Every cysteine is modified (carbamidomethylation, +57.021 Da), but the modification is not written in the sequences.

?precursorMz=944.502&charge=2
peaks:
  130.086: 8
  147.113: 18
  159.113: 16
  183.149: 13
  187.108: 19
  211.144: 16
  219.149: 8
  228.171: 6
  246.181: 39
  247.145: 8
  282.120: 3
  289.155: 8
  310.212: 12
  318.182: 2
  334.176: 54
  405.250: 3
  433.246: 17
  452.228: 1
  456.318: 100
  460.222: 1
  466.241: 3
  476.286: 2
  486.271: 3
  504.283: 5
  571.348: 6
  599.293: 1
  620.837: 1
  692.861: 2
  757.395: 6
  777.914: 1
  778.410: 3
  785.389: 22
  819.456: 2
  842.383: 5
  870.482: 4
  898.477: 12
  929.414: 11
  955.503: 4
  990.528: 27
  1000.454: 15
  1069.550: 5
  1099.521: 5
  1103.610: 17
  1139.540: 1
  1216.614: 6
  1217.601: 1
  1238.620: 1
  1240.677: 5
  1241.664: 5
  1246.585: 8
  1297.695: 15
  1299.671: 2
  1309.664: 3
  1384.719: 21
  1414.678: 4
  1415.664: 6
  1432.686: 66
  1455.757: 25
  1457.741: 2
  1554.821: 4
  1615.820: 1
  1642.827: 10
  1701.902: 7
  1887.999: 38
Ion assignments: {"y1-NH3": 130.086, "y1": 147.113, "a2": 159.113, "int PI-CO": 183.149, "b2": 187.108, "int PI": 211.144, "int VF-CO": 219.149, "y2-H2O": 228.171, "y2": 246.181, "int VF": 247.145, "int SGH": 282.120, "int PIV": 310.212, "int FVA": 318.182, "b3": 334.176, "a4": 405.250, "b4": 433.246, "y4": 456.318, "a5": 476.286, "b5-H2O": 486.271, "b5": 504.283, "y5": 571.348, "y11++": 620.837, "y13++": 692.861, "a8": 757.395, "y15++": 777.914, "b8": 785.389, "y7": 819.456, "a9": 870.482, "b9": 898.477, "b10": 955.503, "y9": 990.528, "b11": 1069.550, "y10": 1103.610, "b12": 1216.614, "y11": 1240.677, "y12": 1297.695, "y13": 1384.719, "b14-H2O": 1414.678, "b14-NH3": 1415.664, "b14": 1432.686, "y14": 1455.757, "y15": 1554.821, "b16": 1642.827, "y16": 1701.902, "p": 1887.999}
ID: SVFVASGHLGNFTDPIVK
How sure: 99%
Chemical formula: C87H134N22O25
Theoretical neutral mass: 1886.9890 Da
Share of listed intensity explained: 90%
Backbone bonds with an ion: 15 of 17
Organism: Nitrososphaera viennensis

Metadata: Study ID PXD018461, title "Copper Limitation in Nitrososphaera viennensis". Sample origin: Nitrososphaera viennensis EN76. Sample conditions: strain: EN76; material: cells; treatment: copper limitation (TETA chelator); time: 13 days; extract: TRIzol protein extract. Protease: trypsin. The peptides were measured on Q Exactive Plus. The software merged each recognised isotope cluster into one peak at charge 1.